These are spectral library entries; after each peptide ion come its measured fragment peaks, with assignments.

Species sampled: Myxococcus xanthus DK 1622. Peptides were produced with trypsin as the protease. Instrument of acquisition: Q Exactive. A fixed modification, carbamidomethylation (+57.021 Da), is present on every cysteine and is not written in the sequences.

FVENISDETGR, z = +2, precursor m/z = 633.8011
98.061 ... 3
101.072 ... 8
102.056 ... 8 "E immonium"
104.053 ... 88
110.072 ... 8
120.081 ... 97 "F immonium"
126.055 ... 5
129.102 ... 25
130.086 ... 11
136.076 ... 7
138.055 ... 3
141.066 ... 5
141.102 ... 3
143.118 ... 6
146.064 ... 34
147.113 ... 23
158.093 ... 3 "y(1)-NH3"
159.077 ... 5
169.098 ... 5
173.129 ... 6
175.119 ... 17 "y(1)"
181.097 ... 5
187.144 ... 25
191.085 ... 44
200.103 ... 3
200.140 ... 8
201.069 ... 6
201.123 ... 11
213.087 ... 6
214.119 ... 13
215.140 ... 6
218.150 ... 24
219.080 ... 30
219.149 ... 100 "a(2)"
226.083 ... 6
228.098 ... 5
228.135 ... 6
229.119 ... 8
231.097 ... 3
232.140 ... 7 "y(2)"
233.130 ... 3
240.134 ... 5
244.093 ... 13
246.110 ... 5
247.144 ... 38 "b(2)"
258.089 ... 9
261.124 ... 5
270.108 ... 5
276.102 ... 6
299.209 ... 9
311.170 ... 3
312.178 ... 6
318.145 ... 5
331.233 ... 6
333.187 ... 9 "y(3)"
339.167 ... 2 "internal ENI-H2O"
343.161 ... 3 "internal VEN"
345.140 ... 3
357.140 ... 8
357.179 ... 3 "internal ENI"
359.139 ... 6
376.188 ... 6 "b(3)"
388.255 ... 16
402.246 ... 2
431.229 ... 5
432.240 ... 3
462.231 ... 19 "y(4)"
464.230 ... 11
490.231 ... 6 "b(4)"
502.269 ... 5
516.264 ... 6
516.758 ... 2
551.320 ... 3
577.259 ... 9 "y(5)"
603.316 ... 3 "b(5)"
627.346 ... 7
648.371 ... 55
664.290 ... 59 "y(6)"
683.884 ... 5
728.395 ... 3
732.406 ... 9
762.414 ... 26
777.369 ... 16 "y(7)"
780.936 ... 3
829.470 ... 14
829.960 ... 8
830.393 ... 2
834.396 ... 7
874.408 ... 3
891.431 ... 34
940.476 ... 11
988.466 ... 5
992.503 ... 7
1002.448 ... 9 "y(9)-H2O"
1020.459 ... 47 "y(9)"
1049.525 ... 24
1052.472 ... 3
1118.546 ... 5
1119.529 ... 7 "y(10)"
1136.556 ... 26
Estimated confidence: confident

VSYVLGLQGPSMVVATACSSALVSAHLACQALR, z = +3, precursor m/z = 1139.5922
235.145 ... 14 "internal YV-CO"
251.102 ... 9 "internal SY"
263.138 ... 7 "internal YV"
270.181 ... 8 "internal VLG"
284.197 ... 8 "internal LGL"
288.205 ... 6 "y(2)"
299.172 ... 10 "internal GLQ"
332.160 ... 86 "b(3)-H2O"
350.171 ... 97 "b(3)"
358.212 ... 6
359.170 ... 6
383.266 ... 9 "internal VLGL"
389.179 ... 6
407.195 ... 9
412.260 ... 7
415.201 ... 7 "internal PSMV"
418.234 ... 6
421.248 ... 41 "a(4)"
445.248 ... 30
449.239 ... 56 "b(4)"
463.255 ... 49 "internal SYVL"
466.173 ... 10
484.189 ... 7
487.300 ... 8 "y(4)"
502.267 ... 49
516.282 ... 8
517.301 ... 21
520.276 ... 25 "y(9)++"
544.311 ... 9 "b(5)-H2O"
562.324 ... 22 "b(5)"
571.287 ... 7
574.328 ... 9
583.255 ... 15
591.351 ... 6 "a(6)"
601.336 ... 9 "b(6)-H2O"
615.347 ... 26
619.348 ... 32 "b(6)"
633.362 ... 28
642.328 ... 7
647.329 ... 20 "y(5)"
704.437 ... 7 "a(7)"
714.420 ... 16 "b(7)-H2O"
718.363 ... 43 "y(6)"
732.431 ... 27 "b(7)"
743.407 ... 7
760.862 ... 6
770.390 ... 7
818.429 ... 6
831.454 ... 25 "y(7)"
844.455 ... 27
860.484 ... 8 "b(8)"
907.949 ... 10 "y(17)++"
917.505 ... 16 "b(9)"
958.484 ... 9 "y(18)++"
968.508 ... 39 "y(8)"
990.846 ... 6
993.995 ... 24 "y(19)++"
1013.527 ... 29
1029.528 ... 6
1039.552 ... 22 "y(9)"
1043.534 ... 24 "y(20)++"
1093.061 ... 15 "y(21)++"
1094.078 ... 7
1126.576 ... 89 "y(10)"
1150.584 ... 8
1202.600 ... 7
1225.659 ... 39 "y(11)"
1250.631 ... 54 "y(24)++"
1270.629 ... 9 "y(25)-NH3++"
1279.147 ... 100 "y(25)++"
1295.750 ... 18
1326.647 ... 7
1334.166 ... 15 "y(26)-H2O++"
1334.670 ... 37 "y(26)-NH3++"
1335.151 ... 71
1338.726 ... 28 "y(12)"
1343.166 ... 30 "y(26)++"
1371.694 ... 8
1399.691 ... 15 "y(27)++"
1400.212 ... 22
1401.159 ... 7
1409.774 ... 27 "y(13)"
1420.209 ... 20
1428.218 ... 38 "y(28)++"
1428.721 ... 82 "y(28)++ M+1"
1430.239 ... 9
1456.774 ... 8
1484.783 ... 44 "y(29)++"
1485.254 ... 21
1496.792 ... 21 "y(14)"
1583.833 ... 25 "y(15)"
1743.867 ... 43 "y(16)"
1814.910 ... 42 "y(17)"
1815.889 ... 32 "b(18)-H2O"
1817.857 ... 7
1915.953 ... 38 "y(18)"
1934.976 ... 8
1986.990 ... 42 "y(19)"
2086.049 ... 23 "y(20)"
2186.068 ... 8
Estimated confidence: confident